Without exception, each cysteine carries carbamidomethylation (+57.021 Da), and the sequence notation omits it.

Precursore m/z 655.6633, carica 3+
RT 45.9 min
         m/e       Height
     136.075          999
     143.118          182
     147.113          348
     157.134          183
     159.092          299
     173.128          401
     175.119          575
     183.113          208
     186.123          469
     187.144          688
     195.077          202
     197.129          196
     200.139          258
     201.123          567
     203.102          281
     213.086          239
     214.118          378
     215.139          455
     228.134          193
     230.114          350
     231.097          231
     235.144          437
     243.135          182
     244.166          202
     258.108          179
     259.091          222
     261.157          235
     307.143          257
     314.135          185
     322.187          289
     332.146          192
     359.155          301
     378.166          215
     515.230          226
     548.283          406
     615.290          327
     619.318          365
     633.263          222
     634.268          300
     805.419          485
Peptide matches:
1. EEWHGHVTALSVAPEFR: probable
Modifications: none
Molecular formula: C89H129N25O26
Calculated mass: 1963.9541 Da
Precursor error: +7.1 ppm
Matched intensity: 28%
Bonds covered: 6 of 16
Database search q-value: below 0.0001
From protein: N-alpha-acetyltransferase 20 (NAA20, P61599)
Protein positions: 68-84
Protein's organism: Homo sapiens
Measured neutral mass: 1963.968 Da
Interpreted peaks: 159.092 -> W immonium; 175.119 -> y1; 231.097 -> a2; 259.091 -> b2; 322.187 -> y2; 332.146 -> int(HGH); 515.230 -> b9-H2O++; 548.283 -> y4; 615.290 -> b11-H2O++; 619.318 -> y5; 805.419 -> y7

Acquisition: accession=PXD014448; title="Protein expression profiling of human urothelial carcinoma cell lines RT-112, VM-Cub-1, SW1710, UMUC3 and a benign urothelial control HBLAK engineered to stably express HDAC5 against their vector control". The sample derives from Homo sapiens. Cleavage enzyme: trypsin. For these measurements the instrument was Q Exactive and fragmentation was done by HCD.